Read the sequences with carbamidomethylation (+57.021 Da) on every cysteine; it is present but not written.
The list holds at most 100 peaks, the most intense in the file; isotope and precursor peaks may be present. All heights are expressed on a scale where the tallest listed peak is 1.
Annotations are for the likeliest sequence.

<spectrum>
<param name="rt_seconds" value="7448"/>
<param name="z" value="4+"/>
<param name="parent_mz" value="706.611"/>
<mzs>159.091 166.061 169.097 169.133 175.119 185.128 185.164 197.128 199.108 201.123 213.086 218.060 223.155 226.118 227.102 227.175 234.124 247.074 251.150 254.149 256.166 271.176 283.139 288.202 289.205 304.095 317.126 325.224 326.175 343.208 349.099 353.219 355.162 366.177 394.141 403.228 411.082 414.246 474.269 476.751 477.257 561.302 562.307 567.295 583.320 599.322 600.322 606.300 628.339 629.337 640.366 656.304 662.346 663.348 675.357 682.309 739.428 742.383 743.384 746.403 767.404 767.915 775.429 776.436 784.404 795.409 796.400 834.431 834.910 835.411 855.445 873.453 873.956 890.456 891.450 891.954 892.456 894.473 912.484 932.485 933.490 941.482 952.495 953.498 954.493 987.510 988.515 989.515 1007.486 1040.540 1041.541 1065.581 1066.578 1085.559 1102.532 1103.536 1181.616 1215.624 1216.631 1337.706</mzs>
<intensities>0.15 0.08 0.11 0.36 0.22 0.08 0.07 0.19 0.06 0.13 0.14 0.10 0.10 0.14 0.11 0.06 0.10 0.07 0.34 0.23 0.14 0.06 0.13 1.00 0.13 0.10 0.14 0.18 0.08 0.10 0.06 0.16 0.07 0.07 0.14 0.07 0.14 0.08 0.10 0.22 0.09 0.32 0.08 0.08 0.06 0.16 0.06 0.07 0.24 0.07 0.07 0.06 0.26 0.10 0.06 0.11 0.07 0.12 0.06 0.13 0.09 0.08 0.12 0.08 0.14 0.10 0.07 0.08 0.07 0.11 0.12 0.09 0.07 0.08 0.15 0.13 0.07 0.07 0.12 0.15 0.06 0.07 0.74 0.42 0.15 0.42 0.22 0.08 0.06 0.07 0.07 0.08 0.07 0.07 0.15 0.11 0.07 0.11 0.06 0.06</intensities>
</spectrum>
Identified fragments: 175.119 = y1 +R, 288.202 = y2 +I, 403.228 = y3 +D, 474.269 = y4 +A, 561.302 = y5 +S, 662.346 = y6 +T, 775.429 = y7 +L, 890.456 = y8 +D, 987.510 = y9 +P, 1102.532 = y10 +D, 1215.624 = y11 +L, 834.910 = y15++, 891.450 = y16++ +L, 304.095 = b3 +DGM, 656.304 = b7, 271.176 = y2-NH3, 932.485 = y17-NH3++, 796.400 = b16-NH3++, 254.149 = internal PVG, 353.219 = internal PVGV, 366.177 = internal HLD, 289.205 = y2 iso1, 562.307 = y5 iso1, 663.348 = y6 iso1, 776.436 = y7 iso1, 835.411 = y15++ iso1, 891.954 = y16++ iso1, 892.456 = y16++ iso2, 988.515 = y9 iso1, 989.515 = y9 iso2, 1103.536 = y10 iso1, 1216.631 = y11 iso1
Sequence: DGMPVGVSSLVLSTQHLDPDLTSADIR
Conf.: near certain, 99%
Chemical formula: C120H199N33O43S
Theoretical neutral mass: 2822.4120 Da
Intensity explained: 39%
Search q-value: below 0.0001
Protein match: S-adenosylmethionine synthase (metK, Q5LLL2)
Observed mass: 2822.415 Da
Residues whose order the peaks leave open: D1-M3, P4-V7, S8-V11, S13-H16
Probably co-isolated: AALAGAGAATVDEVLMGCVLPAGQGQAPAR, charge 4, m/z 706.36; its peaks: 256.166 = b3, 343.208 = y3, 414.246 = y4, 583.320 = b8, 599.322 = y6, 784.404 = y8, 855.445 = y9, 952.495 = y10, 1065.581 = y11

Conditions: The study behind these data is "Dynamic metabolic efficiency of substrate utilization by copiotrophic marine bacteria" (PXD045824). The study covers Alteromonas macleodii and Ruegeria pomeroyi DSS-3. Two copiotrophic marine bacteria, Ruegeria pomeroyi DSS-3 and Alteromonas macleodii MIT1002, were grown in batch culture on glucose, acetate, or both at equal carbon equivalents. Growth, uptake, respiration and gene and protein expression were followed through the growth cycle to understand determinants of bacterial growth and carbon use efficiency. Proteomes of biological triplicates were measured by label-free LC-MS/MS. Conditions of this sample: strain: DSS-3; material: cells; medium: acetate. The proteins underwent trypsin digestion. These spectra were measured on Orbitrap Fusion.